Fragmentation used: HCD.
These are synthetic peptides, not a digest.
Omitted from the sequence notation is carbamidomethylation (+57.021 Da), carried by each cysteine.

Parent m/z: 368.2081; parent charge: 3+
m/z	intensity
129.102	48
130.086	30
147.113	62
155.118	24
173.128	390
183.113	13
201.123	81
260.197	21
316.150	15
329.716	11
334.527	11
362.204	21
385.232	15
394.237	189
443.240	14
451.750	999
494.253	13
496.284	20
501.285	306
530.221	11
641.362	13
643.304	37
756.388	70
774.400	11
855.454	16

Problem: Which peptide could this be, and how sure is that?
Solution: TVDEREILK (prob. 99%)

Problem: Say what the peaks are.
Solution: 451.75 (y7^2), 173.13 (a2), 501.29 (y8^2), 394.24 (y6^2), 201.12 (b2), 147.11 (y1), 129.10 (y1-H2O), 130.09 (y1-NH3), 362.20 (precursor-H2O^3), 260.20 (y2), 385.23 (y6-H2O^2), 316.15 (b3), 443.24 (y7-NH3^2), 183.11 (b2-H2O), 530.22 (internal DERE), 329.72 (y5^2), 334.53 (y8^3)